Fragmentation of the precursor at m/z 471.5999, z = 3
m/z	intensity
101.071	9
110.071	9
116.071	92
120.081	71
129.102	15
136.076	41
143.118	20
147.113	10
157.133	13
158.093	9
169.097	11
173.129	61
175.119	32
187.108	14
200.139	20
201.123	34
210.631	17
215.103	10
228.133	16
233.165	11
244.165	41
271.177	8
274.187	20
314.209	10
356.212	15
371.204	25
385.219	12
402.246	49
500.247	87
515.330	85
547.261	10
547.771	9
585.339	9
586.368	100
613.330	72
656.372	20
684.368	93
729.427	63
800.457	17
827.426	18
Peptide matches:
1) RVDELAE(me)ALNLR: 90%
Molecular formula: C60H105N19O20
Monoisotopic mass: 1411.7783 Da
Precursor mass error: -0.3 ppm
Matched intensity: 66%
Bonds covered: 8 of 11
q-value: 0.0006
Protein: DEAD-box ATP-dependent RNA helicase CshA (cshA, P96614)
Residues: 253-264
Organism: Bacillus subtilis
Precursor neutral mass: 1411.778 Da
Peak identities: 120.081 b2-NH3++ | 158.093 y1-NH3 | 175.119 y1 | 187.108 internal VD-CO | 200.139 internal LN-CO | 215.103 internal VD | 228.133 internal LN | 271.177 y2-NH3 | 356.212 y6-H2O++ | 371.204 b3 | 385.219 y3-NH3 | 402.246 y3 | 500.247 b4 | 515.330 y4 | 585.339 a5 | 586.368 y5 | 613.330 b5 | 656.372 a6 | 684.368 b6 | 729.427 y6 | 800.457 y7 | 827.426 b7

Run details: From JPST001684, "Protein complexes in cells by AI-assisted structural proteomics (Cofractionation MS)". Species sampled: Bacillus subtilis subsp. subtilis str. 168. Recorded for this sample: strain: 168. The digestion used trypsin. Source instrument: Q Exactive.